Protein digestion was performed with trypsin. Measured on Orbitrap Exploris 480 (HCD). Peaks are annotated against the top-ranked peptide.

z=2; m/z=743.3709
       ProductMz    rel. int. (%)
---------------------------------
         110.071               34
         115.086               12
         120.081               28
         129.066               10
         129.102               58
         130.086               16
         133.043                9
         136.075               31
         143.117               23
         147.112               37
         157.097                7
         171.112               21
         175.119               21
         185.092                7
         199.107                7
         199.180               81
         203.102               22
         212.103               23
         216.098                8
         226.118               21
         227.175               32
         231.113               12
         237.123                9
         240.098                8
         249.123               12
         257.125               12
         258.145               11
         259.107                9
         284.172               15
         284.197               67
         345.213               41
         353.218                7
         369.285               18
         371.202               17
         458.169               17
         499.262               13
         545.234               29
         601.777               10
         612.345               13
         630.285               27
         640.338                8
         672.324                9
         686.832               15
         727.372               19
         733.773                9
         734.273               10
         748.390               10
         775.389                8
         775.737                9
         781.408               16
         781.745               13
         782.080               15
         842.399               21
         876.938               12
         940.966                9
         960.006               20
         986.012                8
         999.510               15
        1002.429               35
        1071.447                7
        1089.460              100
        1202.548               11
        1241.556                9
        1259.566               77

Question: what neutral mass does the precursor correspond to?
1484.727 Da = 2 × (m/z − 1.00728).

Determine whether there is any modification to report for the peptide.
Yes, modified as follows: carbamidomethylation on C6.

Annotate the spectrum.
147.112	y1 +K
284.172	y2 +H
371.202	y3 +S
499.262	y4 +Q
612.345	y5 +I
727.372	y6 +D
842.399	y7 +D
1002.429	y8 +C[+57.0215]
1089.460	y9 +S
545.234	y9^2
1202.548	y10 +L
601.777	y10^2
1259.566	y11 +G
630.285	y11^2
686.832	y12^2 +L
227.175	b2 +LL
284.197	b3 +G
129.102	y1-H2O
130.086	y1-NH3
1071.447	y9-H2O
1241.556	y11-H2O
199.180	a2
143.117	LG-CO internal
171.112	LG internal
216.098	QS internal
258.145	GLS internal
110.071	imm. H
133.043	imm. C(cam)

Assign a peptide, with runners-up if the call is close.
LLGLSC[+57.0215]DDIQSHK
Confidence in the match: very high, 99%